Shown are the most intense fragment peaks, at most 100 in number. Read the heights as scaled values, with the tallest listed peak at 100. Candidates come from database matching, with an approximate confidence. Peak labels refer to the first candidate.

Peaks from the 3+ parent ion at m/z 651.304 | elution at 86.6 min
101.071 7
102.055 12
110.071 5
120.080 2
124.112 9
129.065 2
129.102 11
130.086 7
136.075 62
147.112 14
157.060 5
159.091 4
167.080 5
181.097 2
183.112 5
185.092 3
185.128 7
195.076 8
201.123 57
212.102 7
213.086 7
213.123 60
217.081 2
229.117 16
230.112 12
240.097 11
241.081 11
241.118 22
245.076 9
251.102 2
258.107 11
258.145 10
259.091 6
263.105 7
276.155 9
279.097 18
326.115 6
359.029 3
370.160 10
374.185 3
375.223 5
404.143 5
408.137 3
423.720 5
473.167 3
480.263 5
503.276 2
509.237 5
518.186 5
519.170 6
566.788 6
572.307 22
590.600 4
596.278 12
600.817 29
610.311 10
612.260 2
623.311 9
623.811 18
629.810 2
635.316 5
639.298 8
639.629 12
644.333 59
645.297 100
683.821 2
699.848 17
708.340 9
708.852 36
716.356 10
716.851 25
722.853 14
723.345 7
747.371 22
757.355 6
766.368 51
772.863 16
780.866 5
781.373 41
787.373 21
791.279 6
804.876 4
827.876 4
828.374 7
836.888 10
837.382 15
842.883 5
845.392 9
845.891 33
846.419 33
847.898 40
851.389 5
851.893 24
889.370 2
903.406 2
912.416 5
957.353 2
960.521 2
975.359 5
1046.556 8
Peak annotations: 326.115 [y2] | 610.311 [y4] | 747.371 [y5] | 374.185 [y5 2+] | 423.720 [y6 2+] | 480.263 [y7 2+] | 1046.556 [y8] | 572.307 [y9 2+] | 600.817 [y10 2+] | 644.333 [y11 2+] | 708.852 [y12 2+] | 766.368 [y13 2+] | 847.898 [y14 2+] | 912.416 [y15 2+] | 258.107 [b2] | 699.848 [y12-H2O 2+] | 757.355 [y13-H2O 2+] | 903.406 [y15-H2O 2+] | 240.097 [b2-H2O] | 241.081 [b2-NH3] | 404.143 [b3-NH3] | 518.186 [b4-H2O] | 519.170 [b4-NH3] | 791.279 [b7-H2O] | 975.359 [b9-H2O] | 101.071 [a1] | 230.112 [a2] | 645.297 [prec-H2O 3+] | 167.080 [int(PS-H2O)] | 183.112 [int(SI-H2O)] | 185.092 [int(PS)] | 201.123 [int(SI)] | 217.081 [int(ES)] | 245.076 [int(DE)] | 251.102 [int(YD-CO)] | 279.097 [int(YD)] | 408.137 [int(EYD)] | 102.055 [imm. E] | 110.071 [imm. H] | 120.080 [imm. F] | 136.075 [imm. Y]
Potential peptides:
1. QEYDESGPSIVHRKC[Carbamidomethyl]F (99%)
Chemical formula: C84H126N24O28S
Theoretical neutral mass: 1950.8894 Da
Matched intensity: 53%
Observed mass: 1950.890 Da

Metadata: Sample species: Homo sapiens. Sample conditions: material: colorectal tissue, microdissected cells (FFPE); clinical group: normal mucosa. Fragmentation mode: HCD.